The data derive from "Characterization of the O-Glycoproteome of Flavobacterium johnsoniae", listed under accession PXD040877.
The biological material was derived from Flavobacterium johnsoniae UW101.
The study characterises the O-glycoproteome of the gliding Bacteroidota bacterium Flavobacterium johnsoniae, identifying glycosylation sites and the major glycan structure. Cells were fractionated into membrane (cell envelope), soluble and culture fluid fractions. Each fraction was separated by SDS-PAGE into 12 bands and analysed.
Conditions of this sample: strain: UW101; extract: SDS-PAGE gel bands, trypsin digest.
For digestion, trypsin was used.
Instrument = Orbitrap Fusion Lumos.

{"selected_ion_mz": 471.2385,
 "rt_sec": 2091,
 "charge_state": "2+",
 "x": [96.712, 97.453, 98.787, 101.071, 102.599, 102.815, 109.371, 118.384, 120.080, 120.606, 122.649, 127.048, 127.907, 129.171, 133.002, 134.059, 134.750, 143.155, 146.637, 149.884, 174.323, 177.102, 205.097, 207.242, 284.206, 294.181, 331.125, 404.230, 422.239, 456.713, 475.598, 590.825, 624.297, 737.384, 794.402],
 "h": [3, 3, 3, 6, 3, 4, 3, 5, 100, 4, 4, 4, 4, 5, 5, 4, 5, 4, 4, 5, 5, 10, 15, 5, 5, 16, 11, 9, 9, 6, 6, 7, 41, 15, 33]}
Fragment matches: {"y2": 294.181, "y3": 422.239, "y5": 624.297, "y6": 737.384, "y7": 794.402, "b2": 205.097, "y3-H2O": 404.230, "a2": 177.102, "int. SDQ": 331.125, "imm Q": 101.071, "imm F": 120.080}
Best hit: FGISDQFK
Probability: 0.99
Intensity explained: 71%
Cleavages seen: 5 of 7
Organism: Flavobacterium johnsoniae
Stretches of unproven order: S4-D5, F7-K8